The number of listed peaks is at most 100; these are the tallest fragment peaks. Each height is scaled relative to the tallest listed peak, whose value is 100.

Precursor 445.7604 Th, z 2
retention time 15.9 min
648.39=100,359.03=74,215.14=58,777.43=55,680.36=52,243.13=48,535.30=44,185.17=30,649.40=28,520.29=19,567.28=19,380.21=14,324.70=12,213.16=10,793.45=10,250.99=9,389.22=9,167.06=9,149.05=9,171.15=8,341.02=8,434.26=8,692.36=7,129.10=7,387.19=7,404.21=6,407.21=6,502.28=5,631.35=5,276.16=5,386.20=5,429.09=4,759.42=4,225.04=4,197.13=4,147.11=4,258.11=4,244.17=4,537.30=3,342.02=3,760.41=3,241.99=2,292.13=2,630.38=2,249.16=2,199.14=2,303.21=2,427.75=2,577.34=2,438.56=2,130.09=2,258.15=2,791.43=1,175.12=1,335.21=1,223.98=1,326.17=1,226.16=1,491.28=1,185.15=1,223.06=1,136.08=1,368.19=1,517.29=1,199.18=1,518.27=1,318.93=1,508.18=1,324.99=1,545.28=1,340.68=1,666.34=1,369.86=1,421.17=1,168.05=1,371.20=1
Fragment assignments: 129.10 = y1-H2O | 130.09 = y1-NH3 | 147.11 = y1 | 215.14 = a2 | 243.13 = b2 | 303.21 = y2 | 324.70 = y5 2+ | 380.21 = y6-H2O 2+ | 389.22 = y6 2+ | 434.26 = y3 | 502.28 = int ITMR | 517.29 = y4-H2O | 518.27 = y4-NH3 | 535.30 = y4 | 630.38 = y5-H2O | 648.39 = y5 | 759.42 = y6-H2O | 777.43 = y6
Putative peptide: IEITMRK (very high)
Molecular formula: C38H71N11O11S
Calculated monoisotopic mass: 889.5055 Da
Error: +0.8 ppm
Explained intensity: 49%
Cleavages seen: 6 of 6
From protein: Cysteine and histidine-rich domain-containing protein 1 (CHORDC1, Q9UHD1)
Residues: 300-306
Species: Homo sapiens

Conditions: The sample comes from Homo sapiens. Enzyme used for proteolysis: trypsin. Frag. method: HCD.